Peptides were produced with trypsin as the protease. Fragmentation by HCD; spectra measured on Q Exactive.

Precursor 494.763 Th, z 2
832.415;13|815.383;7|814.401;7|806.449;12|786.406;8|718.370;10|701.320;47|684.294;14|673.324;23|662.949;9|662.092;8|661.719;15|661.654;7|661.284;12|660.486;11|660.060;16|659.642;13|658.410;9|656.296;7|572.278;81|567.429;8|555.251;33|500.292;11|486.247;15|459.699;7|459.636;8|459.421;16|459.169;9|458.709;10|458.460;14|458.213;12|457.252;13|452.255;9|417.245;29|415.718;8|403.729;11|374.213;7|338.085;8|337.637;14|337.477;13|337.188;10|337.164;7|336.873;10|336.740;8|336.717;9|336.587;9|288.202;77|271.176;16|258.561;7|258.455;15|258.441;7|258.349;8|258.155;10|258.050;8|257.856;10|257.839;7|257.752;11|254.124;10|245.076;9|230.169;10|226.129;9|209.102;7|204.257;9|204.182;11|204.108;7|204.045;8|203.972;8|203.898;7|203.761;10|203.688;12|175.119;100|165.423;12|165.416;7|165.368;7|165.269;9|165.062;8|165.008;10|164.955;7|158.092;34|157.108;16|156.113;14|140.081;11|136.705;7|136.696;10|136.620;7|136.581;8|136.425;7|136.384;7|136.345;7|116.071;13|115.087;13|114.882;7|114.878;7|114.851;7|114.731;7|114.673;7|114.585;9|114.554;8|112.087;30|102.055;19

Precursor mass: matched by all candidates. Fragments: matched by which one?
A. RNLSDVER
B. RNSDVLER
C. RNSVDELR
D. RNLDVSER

Candidate C: RNSVDELR.

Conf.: 0.99
Marked peaks: y1 = 175.119; y2 = 288.202; y3 = 417.245; y6 = 718.370; y7 = 832.415; b4 = 457.252; b5 = 572.278; b6 = 701.320; b7 = 814.401; y1-H2O = 157.108; y1-NH3 = 158.092; y2-NH3 = 271.176; y7-NH3 = 815.383; b2-NH3 = 254.124; b5-NH3 = 555.251; b6-NH3 = 684.294; a6 = 673.324; a7 = 786.406; precursor-NH3^2+ = 486.247; immonium E = 102.055; immonium R-NH3 = 112.087